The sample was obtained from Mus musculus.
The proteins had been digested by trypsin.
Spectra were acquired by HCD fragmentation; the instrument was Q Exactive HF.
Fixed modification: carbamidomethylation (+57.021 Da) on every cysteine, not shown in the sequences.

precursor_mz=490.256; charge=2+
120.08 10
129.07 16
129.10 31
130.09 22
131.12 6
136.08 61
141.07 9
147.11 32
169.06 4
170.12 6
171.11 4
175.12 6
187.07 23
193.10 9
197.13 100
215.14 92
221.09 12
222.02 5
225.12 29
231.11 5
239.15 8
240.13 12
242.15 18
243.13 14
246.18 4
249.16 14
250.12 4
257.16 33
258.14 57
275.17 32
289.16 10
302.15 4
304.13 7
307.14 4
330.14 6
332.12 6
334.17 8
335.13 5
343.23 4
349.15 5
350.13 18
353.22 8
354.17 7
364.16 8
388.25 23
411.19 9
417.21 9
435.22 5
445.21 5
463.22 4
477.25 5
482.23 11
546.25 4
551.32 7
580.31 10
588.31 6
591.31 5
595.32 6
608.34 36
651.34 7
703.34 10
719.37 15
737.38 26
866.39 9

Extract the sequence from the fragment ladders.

A precursor at m/z 490.256 with charge 2+ means a neutral mass of 978.497 Da.

Beginning at water plus a proton (19.018), read the y ions from the C-terminus:
y1 147.11: +128.09 = K
y2 275.17: +128.06 = Q
y3 388.25: +113.08 = L/I
y4 551.32: +163.07 = Y
y5 608.34: +57.02 = G
y6 737.38: +129.04 = E
From the final y ion to the full peptide (MH+): 242.12 = possibly E + L/I, or K + N

From these steps alone: {242.12}EGYLQK. L = Leu or Ile.

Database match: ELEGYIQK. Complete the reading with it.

- EL: calculated 242.127, observed 242.12
Total: 978.502 Da calculated, 978.497 Da from the precursor.

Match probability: 95%
Assigned peaks:
129.10	y1-H2O
130.09	y1-NH3
136.08	imm Y
147.11	y1
169.06	int(EG-H2O)
187.07	int(EG)
193.10	int(GY-CO)
215.14	a2
221.09	int(GY)
225.12	b2-H2O
242.15	int(IQ)
243.13	b2
257.16	y2-H2O
258.14	y2-NH3
275.17	y2
332.12	int(EGY-H2O)
334.17	int(GYI)
350.13	int(EGY)
354.17	b3-H2O
388.25	y3
411.19	b4-H2O
463.22	int(LEGY)
551.32	y4
591.31	y5-NH3
608.34	y5
719.37	y6-H2O
737.38	y6